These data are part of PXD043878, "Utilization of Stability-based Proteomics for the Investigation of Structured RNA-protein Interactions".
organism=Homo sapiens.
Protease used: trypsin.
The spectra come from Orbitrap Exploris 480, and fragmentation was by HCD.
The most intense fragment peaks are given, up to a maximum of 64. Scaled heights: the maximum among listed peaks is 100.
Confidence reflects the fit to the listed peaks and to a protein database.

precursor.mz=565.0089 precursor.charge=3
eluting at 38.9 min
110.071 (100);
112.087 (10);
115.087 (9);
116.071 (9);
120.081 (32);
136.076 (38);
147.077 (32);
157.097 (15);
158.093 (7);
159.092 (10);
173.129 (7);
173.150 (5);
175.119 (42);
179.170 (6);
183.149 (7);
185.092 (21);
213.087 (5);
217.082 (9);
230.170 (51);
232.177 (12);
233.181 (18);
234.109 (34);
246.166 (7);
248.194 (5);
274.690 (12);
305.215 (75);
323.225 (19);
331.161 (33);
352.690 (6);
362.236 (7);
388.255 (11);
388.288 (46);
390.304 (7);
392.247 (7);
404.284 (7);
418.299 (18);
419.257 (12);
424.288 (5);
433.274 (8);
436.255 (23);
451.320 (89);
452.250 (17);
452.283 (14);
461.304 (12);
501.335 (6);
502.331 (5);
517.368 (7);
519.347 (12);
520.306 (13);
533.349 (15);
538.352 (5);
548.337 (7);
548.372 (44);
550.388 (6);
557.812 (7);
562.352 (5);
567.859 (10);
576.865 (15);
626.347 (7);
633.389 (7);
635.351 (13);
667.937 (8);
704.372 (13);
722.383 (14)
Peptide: [+304.2071]-GASLK[+304.2071]SPLPSQ (99%)
Monoisotopic mass: 1692.0067 Da
Matched intensity: 23%
Bond coverage: 9 of 10
Protein: Large ribosomal subunit protein mL52 (MRPL52, Q86TS9)
Neutral mass: 1692.005 Da
Order not shown by the fragments: P7-L8
Assigned peaks:
y1	147.077
y2-NH3	217.082
y2	234.109
tag ion	305.215
y3	331.161
b1	362.236
b2	433.274
b3	520.306
b5^2	533.349
b6-H2O^2	567.859
b6^2	576.865
b4	633.389